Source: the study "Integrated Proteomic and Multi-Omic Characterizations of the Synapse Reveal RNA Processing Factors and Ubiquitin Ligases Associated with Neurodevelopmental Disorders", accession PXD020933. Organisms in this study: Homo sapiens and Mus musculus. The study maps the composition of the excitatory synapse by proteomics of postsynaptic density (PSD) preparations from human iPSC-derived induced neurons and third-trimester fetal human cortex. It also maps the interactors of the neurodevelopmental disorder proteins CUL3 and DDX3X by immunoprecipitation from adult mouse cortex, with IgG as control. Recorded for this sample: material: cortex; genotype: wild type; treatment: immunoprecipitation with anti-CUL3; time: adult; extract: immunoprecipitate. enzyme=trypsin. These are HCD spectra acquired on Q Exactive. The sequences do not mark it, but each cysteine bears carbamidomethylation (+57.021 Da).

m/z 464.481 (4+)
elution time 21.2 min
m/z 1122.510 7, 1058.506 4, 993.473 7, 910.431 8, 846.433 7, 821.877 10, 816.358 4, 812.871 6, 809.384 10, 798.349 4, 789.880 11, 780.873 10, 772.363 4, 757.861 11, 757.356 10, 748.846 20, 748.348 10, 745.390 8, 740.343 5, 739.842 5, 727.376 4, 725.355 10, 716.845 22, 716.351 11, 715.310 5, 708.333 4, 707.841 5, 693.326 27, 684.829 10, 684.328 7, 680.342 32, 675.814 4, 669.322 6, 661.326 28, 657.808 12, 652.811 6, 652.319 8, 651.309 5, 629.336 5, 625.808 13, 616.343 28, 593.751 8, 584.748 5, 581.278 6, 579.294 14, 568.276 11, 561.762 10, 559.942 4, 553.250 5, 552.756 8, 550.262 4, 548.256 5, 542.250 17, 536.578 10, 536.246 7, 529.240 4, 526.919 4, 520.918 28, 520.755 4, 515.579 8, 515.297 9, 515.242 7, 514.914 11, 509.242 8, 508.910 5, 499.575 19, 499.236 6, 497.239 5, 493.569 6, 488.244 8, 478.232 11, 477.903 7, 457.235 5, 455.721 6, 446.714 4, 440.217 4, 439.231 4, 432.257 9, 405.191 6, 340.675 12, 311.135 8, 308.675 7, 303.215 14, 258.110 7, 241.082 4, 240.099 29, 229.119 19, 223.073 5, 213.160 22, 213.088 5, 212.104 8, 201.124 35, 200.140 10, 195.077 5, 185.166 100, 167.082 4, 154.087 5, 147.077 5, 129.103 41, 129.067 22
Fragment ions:
303.22 y2 +RK
432.26 y3 +E
579.29 y4 +M[+15.9949]
680.34 y5 +T
340.68 y5++
809.38 y6 +E
910.43 y7 +T
455.72 y7++
529.24 y8++ +M[+15.9949]
657.81 y10++ +KE
693.33 y11++ +A
757.36 y12++ +Q
821.88 y13++ +E
548.26 y13+++
581.28 y14+++ +V
213.16 b2 +IV
129.10 y1-H2O
515.30 y4-CH4SO
616.34 y5-CH4SO
308.68 y5-CH4SO++
745.39 y6-CH4SO
846.43 y7-CH4SO
446.71 y7-H2O++
993.47 y8-CH4SO
497.24 y8-CH4SO++
1122.51 y9-CH4SO
625.81 y10-CH4SO++
661.33 y11-CH4SO++
725.36 y12-CH4SO++
748.35 y12-H2O++
748.85 y12-NH3++
789.88 y13-CH4SO++
812.87 y13-H2O++
185.17 a2
757.86 y12++ isotope
Proposed peptide: IVEQAKEM[+15.9949]TETM[+15.9949]ERK, 0.99
PTMs: oxidation on M8 and oxidation on M12 | Formula: C75H131N21O29S2 | Monoisotopic mass: 1853.8863 Da | Explained intensity: 49% | Bond coverage: 12 of 14 | Taxon: Mus musculus | Observed mass: 1853.895 Da | Order not fixed by the main ion series: K6-E7, R14-K15